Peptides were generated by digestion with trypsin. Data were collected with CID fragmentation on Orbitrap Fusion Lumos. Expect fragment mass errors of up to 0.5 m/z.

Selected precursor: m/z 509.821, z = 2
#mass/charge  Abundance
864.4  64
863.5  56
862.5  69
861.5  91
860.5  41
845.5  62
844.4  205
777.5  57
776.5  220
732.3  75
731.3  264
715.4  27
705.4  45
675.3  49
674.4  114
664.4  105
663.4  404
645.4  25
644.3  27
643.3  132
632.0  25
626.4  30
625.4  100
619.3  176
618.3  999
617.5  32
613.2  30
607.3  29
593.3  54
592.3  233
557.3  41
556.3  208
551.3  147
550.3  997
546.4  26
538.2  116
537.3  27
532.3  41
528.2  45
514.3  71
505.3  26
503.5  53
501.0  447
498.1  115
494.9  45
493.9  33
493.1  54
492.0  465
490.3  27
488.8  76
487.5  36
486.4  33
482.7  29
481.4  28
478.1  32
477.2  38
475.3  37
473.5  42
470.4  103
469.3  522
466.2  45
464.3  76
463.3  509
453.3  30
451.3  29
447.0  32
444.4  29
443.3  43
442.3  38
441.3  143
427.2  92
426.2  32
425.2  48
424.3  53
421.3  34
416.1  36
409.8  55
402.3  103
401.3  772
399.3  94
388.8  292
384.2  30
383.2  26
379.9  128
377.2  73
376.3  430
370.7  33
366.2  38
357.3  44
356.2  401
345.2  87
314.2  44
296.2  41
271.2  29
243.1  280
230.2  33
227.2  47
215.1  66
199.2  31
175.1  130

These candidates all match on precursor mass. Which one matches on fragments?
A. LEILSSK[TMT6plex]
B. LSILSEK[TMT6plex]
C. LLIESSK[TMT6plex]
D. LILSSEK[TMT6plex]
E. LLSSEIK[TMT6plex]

A; LEILSSK[TMT6plex].

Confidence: 0.99
Fragment assignments: a2 = 215.1 | b2 = 243.1 | b3 = 356.2 | b3 iso1 = 357.3 | y1 = 376.3 | y1 iso1 = 377.2 | y5-H2O++ = 379.9 | y5++ = 388.8 | a4 = 441.3 | b4-H2O = 451.3 | y2 = 463.3 | y2 iso1 = 464.3 | b4 = 469.3 | b4 iso1 = 470.4 | prec-H2O++ = 501.0 | y3-H2O = 532.3 | b5-H2O = 538.2 | y3 = 550.3 | y3 iso1 = 551.3 | b5 = 556.3 | b5 iso1 = 557.3 | b6-H2O = 625.4 | b6-H2O iso1 = 626.4 | b6 = 643.3 | b6 iso1 = 644.3 | y4 = 663.4 | y4 iso1 = 664.4 | y5 = 776.5 | y5 iso1 = 777.5